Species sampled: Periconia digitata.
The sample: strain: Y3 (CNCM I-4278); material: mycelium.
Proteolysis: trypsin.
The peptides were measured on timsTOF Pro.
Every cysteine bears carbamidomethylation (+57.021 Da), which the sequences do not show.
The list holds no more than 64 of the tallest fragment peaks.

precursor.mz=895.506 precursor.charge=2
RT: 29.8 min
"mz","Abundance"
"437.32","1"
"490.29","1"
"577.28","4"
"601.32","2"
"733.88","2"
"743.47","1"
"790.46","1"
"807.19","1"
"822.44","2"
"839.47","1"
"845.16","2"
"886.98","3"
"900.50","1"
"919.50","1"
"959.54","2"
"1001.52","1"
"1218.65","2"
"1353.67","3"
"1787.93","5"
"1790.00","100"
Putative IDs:
  LPLLHPAESGVVSLETK (90%)
Modifications: none; Monoisotopic mass: 1788.9985 Da; Matched intensity: 83%; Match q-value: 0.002; Protein match: Double-strand-break repair protein rad21 (PDIGIT_LOCUS7648, A0A9W4UGI2); Position in protein: 485-501; Observed mass: 1788.997 Da; Order not shown by the fragments: L1-L3, H5-E8, S9-S13, L14-T16
Fragment matches: b4 = 437.32, y4 = 490.29, y14++ = 733.88, b16++ = 822.44, precursor-NH3++ = 886.98, y9 = 919.50, y13 = 1353.67, precursor = 1790.00